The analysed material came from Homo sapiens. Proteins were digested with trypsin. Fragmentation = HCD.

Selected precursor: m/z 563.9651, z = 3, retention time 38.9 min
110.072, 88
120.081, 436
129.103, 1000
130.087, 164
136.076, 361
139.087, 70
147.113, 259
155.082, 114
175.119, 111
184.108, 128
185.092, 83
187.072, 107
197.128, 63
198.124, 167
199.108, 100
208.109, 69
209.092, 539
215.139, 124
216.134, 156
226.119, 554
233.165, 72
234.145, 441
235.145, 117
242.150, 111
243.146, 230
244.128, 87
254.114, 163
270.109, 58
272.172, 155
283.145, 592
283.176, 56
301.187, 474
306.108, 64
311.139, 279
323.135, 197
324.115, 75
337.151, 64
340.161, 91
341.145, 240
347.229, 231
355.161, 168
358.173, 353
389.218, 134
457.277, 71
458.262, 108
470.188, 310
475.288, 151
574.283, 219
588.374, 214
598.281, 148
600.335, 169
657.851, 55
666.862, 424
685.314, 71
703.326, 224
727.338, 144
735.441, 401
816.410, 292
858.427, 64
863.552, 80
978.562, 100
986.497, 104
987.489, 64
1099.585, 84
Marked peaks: 129.103 -> y1-H2O, 226.119 -> b2-NH3, 234.145 -> y2, 120.081 -> F immonium, 666.862 -> y12^2, 735.441 -> y6, 358.173 -> b3, 470.188 -> int. PGAED, 147.113 -> y1, 341.145 -> b3-NH3, 347.229 -> y3, 243.146 -> b2, 588.374 -> y5, 355.161 -> int. PGAE, 130.087 -> y1-NH3, 216.134 -> y2-H2O, 475.288 -> y4, 598.281 -> int. PGAEDK, 389.218 -> int. FIQ, 155.082 -> int. PG, 242.150 -> int. IQ, 458.262 -> y4-NH3, 978.562 -> y8, 340.161 -> b3-H2O, 244.128 -> int. KD, 457.277 -> y4-H2O, 270.109 -> int. DPG, 657.851 -> y12-H2O^2
Proposed peptide: NKDPGAEDKFIQISK, very high, 99%
Modified residues: none | Chemical formula: C74H120N20O25 | Precursor error: +0.1 ppm | Backbone bonds with an ion: 9 of 14 | Protein's organism: Homo sapiens | Measured neutral mass: 1688.873 Da | Order taken from the database: N1-K2, P4-E7, D8-K9